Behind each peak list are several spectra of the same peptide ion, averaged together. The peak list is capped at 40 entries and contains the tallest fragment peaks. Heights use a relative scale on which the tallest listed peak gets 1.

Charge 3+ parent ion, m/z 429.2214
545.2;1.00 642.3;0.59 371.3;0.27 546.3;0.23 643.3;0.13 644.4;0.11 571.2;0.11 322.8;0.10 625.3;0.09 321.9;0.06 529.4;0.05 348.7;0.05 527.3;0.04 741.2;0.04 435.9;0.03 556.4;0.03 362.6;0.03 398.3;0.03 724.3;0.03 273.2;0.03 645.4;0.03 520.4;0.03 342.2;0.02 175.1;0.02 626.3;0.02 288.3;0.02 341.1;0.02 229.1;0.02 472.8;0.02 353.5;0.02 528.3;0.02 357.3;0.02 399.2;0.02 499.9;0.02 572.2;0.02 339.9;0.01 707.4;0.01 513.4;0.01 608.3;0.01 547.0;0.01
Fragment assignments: 175.1 y1 +R | 288.3 y2 +L | 545.2 y4 +EQ | 273.2 y4 2+ | 322.8 y5 2+ +V | 472.8 y8 2+ +DNA | 529.4 y9 2+ +L | 229.1 b2 +NN | 342.2 b3 +L | 571.2 b5 +DN | 642.3 b6 +A | 741.2 b7 +V | 371.3 b7 2+ | 435.9 b8 2+ +E | 556.4 b10 2+ +QL | 398.3 y3-H2O | 527.3 y4-H2O | 520.4 y9-H2O 2+ | 625.3 b6-NH3 | 724.3 b7-NH3 | 546.3 y4 iso1 | 572.2 b5 iso1 | 643.3 b6 iso1
Best match: NNLDNAVEQLR
Certainty: very strong
Formula: C52H88N18O20
Monoisotopic mass: 1284.6422 Da
Matched intensity: 86%

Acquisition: The sample analysed here came from Escherichia coli. Fragmentation technique: CID. Low-resolution MS/MS; allow 0.5 m/z on fragment masses.